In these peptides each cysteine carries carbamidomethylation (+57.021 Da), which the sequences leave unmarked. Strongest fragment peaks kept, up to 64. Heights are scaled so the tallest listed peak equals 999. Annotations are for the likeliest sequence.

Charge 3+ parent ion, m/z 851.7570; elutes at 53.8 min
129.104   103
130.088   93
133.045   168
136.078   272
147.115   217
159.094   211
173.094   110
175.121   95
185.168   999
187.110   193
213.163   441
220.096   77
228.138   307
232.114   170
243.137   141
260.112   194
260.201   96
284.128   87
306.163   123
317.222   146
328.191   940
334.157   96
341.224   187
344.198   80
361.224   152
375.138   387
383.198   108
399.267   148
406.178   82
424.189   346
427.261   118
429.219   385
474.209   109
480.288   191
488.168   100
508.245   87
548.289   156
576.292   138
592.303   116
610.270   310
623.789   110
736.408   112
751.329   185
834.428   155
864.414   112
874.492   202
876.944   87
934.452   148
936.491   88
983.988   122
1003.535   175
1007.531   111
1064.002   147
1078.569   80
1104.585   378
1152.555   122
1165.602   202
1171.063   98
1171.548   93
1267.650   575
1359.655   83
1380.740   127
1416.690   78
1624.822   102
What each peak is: y1-H2O 129.104, y1-NH3 130.088, imm. C(cam) 133.045, imm. Y 136.078, y1 147.115, a2 185.168, b2 213.163, internal VC-CO 232.114, internal EI 243.137, internal VC 260.112, y2 260.201, y3 317.222, b3 328.191, internal DVC 375.138, a4 399.267, b4 427.261, internal DVCV 474.209, y4 480.288, y8 874.492, y16(2+) 876.944, y17(2+) 934.452, y18(2+) 983.988, y9 1003.535, y19(2+) 1064.002, y10 1104.585, y21(2+) 1171.063, y11 1267.650, y12 1380.740, y14 1624.822
Proposed peptide: VIDVCVDGADEIYTESGHIYGIK, firm
Monoisotopic mass: 2552.2105 Da; Mass error: +15.1 ppm; Explained intensity: 58%; Residues the ladder does not order: V1-I2, G8-A9, D10-E11, S16-I19

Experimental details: Sample details: material: bacterial cells; medium: meat simulation medium; time: exponential growth phase. For digestion, trypsin was used. The peptide ions were fragmented by HCD; the mass spectrometer was Q Exactive HF-X.